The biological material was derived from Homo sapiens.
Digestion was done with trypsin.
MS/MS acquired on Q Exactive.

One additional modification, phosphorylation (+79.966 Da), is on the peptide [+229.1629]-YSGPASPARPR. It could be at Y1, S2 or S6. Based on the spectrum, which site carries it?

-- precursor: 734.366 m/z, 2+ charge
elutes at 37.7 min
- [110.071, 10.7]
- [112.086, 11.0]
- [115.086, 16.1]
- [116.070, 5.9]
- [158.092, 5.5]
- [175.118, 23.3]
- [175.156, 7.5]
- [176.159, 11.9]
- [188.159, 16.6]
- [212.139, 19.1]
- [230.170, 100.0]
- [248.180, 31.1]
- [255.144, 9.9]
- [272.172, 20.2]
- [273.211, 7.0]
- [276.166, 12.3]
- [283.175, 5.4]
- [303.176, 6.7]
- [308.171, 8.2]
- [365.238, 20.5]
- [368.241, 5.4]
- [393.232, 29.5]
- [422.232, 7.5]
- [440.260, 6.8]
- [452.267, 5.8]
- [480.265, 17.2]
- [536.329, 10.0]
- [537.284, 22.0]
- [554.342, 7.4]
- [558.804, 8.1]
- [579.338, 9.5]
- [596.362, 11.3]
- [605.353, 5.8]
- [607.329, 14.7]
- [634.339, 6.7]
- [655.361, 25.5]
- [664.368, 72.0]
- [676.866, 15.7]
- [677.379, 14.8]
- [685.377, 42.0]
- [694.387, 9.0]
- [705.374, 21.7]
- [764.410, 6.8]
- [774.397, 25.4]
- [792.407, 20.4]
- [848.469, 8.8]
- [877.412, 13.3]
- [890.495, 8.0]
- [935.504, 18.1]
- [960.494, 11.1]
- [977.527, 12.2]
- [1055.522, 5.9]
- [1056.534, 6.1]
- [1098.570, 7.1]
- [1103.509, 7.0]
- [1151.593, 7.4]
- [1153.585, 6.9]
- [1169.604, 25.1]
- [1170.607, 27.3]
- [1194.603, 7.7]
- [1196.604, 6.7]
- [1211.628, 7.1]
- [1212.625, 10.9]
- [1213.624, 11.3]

Fits S6, not S2: b(2) at 480.265, b(3) at 537.284 and b(5) at 705.374. What is seen for b(1) at 393.232, b(3) at 537.284 and b(5) at 705.374 fits S6 and does not fit Y1. The site is S6, and the peptide is written [+229.1629]-YSGPAS[+79.9663]PARPR.

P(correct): 99%
Labelled peaks: 112.09 (imm(R-NH3)), 158.09 (y(1)-NH3), 175.12 (y(1)), 230.17 (tag ion), 255.14 (y(2)-NH3), 272.17 (y(2)), 365.24 (a(1)), 393.23 (b(1)), 452.27 (a(2)), 480.27 (b(2)), 537.28 (b(3)), 579.34 (y(5)-NH3), 596.36 (y(5)), 634.34 (b(4)), 677.38 (a(5)), 685.38 (parent-H3PO4^2), 705.37 (b(5)), 774.40 (b(6)-H3PO4), 890.50 (y(9)-H3PO4), 977.53 (y(10)-H3PO4)